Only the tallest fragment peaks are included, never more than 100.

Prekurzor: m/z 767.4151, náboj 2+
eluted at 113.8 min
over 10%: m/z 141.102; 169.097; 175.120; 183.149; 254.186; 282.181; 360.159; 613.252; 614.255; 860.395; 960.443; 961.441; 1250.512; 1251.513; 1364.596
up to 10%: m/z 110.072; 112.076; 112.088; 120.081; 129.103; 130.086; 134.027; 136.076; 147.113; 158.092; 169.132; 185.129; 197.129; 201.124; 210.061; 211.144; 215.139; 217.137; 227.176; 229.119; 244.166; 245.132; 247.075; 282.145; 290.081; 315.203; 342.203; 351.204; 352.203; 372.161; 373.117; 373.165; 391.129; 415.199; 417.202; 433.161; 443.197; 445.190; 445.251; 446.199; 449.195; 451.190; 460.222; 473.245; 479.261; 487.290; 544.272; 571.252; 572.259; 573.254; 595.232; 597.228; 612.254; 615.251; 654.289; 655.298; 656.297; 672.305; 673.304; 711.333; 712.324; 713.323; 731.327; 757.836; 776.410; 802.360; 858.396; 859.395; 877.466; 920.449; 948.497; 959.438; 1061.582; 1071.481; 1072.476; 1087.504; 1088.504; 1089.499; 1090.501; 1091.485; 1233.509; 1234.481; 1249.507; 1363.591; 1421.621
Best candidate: LMDILATSTTTAAPK (90%)
Elemental formula: C66H116N16O23S | Precursor error: +2.4 ppm | Explained intensity: 11% | Backbone bonds with an ion: 10 of 14 | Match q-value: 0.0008 | Source protein: Dynein light intermediate chain (dli-1, G5ED34) | Location: 360-374 | Species: Caenorhabditis elegans | Neutral mass: 1532.816 Da | Order not shown by the fragments: L1-M2, S8-T10, T11-A12
Labelled peaks: 129.103 = y1-H2O, 130.086 = y1-NH3, 147.113 = y1, 217.137 = a2, 244.166 = y2, 245.132 = b2, 315.203 = y3, 360.159 = b3, 445.251 = a4, 473.245 = b4, 487.290 = y5, 776.410 = y8, 877.466 = y9, 948.497 = y10, 1061.582 = y11

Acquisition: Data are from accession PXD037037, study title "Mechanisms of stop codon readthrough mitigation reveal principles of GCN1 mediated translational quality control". The study covers Caenorhabditis elegans and Homo sapiens. The digestion used trypsin. The instrument was Q Exactive HF, and the fragmentation method was HCD.